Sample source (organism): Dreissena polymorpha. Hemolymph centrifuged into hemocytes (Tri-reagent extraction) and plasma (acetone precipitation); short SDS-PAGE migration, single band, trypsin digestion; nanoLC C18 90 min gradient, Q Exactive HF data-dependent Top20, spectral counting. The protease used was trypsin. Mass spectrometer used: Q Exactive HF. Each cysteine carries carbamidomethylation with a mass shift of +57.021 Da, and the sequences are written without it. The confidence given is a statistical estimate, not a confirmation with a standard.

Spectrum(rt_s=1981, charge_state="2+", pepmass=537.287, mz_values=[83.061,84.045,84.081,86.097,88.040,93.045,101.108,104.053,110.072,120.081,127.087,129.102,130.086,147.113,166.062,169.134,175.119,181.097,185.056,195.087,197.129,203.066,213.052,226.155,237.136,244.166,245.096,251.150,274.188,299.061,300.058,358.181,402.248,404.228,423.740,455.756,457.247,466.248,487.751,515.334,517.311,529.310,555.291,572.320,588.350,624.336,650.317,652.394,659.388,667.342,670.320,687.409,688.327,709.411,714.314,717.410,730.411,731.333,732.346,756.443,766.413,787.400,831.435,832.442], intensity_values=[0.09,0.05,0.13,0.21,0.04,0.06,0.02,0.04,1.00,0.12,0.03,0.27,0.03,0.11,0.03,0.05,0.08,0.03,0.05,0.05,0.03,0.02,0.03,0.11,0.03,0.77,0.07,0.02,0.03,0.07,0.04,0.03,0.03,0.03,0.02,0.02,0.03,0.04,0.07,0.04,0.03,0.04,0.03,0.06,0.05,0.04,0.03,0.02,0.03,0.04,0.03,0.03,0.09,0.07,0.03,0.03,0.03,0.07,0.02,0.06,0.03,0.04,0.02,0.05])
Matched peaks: y1 +K = 147.113 | y2 +P = 244.166 | y6 = 730.411 | y8^2+ +PM(ox) = 487.751 | b2 +VP = 197.129 | b4 +M(ox)L = 457.247 | y1-18 = 129.102 | y1-17 = 130.086 | y2-18 = 226.155 | y8-64^2+ = 455.756 | b7-64 = 766.413 | a2 = 169.134 | int PM(ox)L = 358.181 | imm. K-17 = 84.081 | imm. L/I = 86.097 | imm. D = 88.040 | imm. K = 101.108 | imm. M = 104.053
Sequences that fit:
1. VPM(ox)LSK(carb)DPK, probable
Modifications: oxidation on M3 and carbamylation on K6
Formula: C46H80N12O15S
Bond coverage: 6 of 8
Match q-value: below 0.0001
Protein's organism: Dreissena polymorpha